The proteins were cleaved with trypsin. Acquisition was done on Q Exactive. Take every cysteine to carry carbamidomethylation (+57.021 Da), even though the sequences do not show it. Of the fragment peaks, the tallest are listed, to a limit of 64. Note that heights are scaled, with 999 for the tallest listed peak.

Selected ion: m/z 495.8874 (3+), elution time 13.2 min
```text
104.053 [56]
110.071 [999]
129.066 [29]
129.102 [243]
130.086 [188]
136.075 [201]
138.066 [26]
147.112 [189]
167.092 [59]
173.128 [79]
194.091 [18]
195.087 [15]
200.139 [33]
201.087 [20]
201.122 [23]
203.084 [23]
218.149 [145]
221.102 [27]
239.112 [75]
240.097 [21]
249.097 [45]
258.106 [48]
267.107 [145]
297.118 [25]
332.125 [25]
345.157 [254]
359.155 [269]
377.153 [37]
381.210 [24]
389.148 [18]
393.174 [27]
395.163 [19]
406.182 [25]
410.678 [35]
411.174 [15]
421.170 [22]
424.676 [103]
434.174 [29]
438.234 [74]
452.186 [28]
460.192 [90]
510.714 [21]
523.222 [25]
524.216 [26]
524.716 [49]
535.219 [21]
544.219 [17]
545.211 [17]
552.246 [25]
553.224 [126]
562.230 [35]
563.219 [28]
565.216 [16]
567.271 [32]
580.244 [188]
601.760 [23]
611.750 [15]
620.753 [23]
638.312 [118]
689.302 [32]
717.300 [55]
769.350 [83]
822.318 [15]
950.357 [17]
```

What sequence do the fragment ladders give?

The precursor at m/z 495.8874 with charge 3+ has a neutral mass of 1484.640 Da.

We read the y series from the C-terminus, starting from water plus a proton (19.018):
y1 147.112: +128.094 = K
y2 218.149: +71.037 = A
y3 381.210: +163.061 = Y
y4 438.234: +57.024 = G
y5 567.271: +129.037 = E
y6 638.312: +71.041 = A
y7 769.350: +131.038 = M
The whole peptide (MH+) lies 716.30 above the last y ion, matching an unresolved gap

Series: b; read from: N-terminus; start: a proton (1.007):
b2 267.107: +266.100 = maybe E + H; order not shown
b3 395.163: +128.056 = Q
b4 452.186: +57.023 = G
b5 523.222: +71.036 = A
b6 580.244: +57.022 = G
b7 717.300: +137.056 = H

That gives <266.100>QGAGHMAEGYAK; these steps do not settle the rest.

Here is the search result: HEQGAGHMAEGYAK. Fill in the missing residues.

HE accounts for the 266.100 gap (calc. 266.102).
The whole peptide comes to 1484.647 Da, against 1484.640 measured.

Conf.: 0.99
What each peak is: 110.071 is imm. H | 359.155 is b7++ | 129.102 is y1-H2O+ | 136.075 is imm. Y | 147.112 is y1+ | 580.244 is b6+ | 130.086 is y1-NH3+ | 267.107 is b2+ | 218.149 is y2+ | 553.224 is b11++ | 638.312 is y6+ | 424.676 is b8++ | 460.192 is b9++ | 769.350 is y7+ | 239.112 is a2+ | 438.234 is y4+ | 167.092 is internal GH-CO | 104.053 is imm. M | 717.300 is b7+ | 524.716 is b10++ | 258.106 is internal EQ | 249.097 is b2-H2O+ | 377.153 is b3-H2O+ | 562.230 is b6-H2O+ | 200.139 is y2-H2O+ | 567.271 is y5+ | 689.302 is a7+ | 434.174 is b4-H2O+ | 129.066 is internal GA | 563.219 is b6-NH3+ | 452.186 is b4+ | 552.246 is a6+ | 523.222 is b5+ | 332.125 is internal MAE | 381.210 is y3+ | 201.122 is y2-NH3+ | 203.084 is internal MA | 601.760 is y12-NH3++ | 421.170 is internal AEGY | 240.097 is internal EQ-H2O | 201.087 is internal AE | 395.163 is b3+ | 389.148 is internal MAEG | 544.219 is b11-H2O++ | 195.087 is internal GH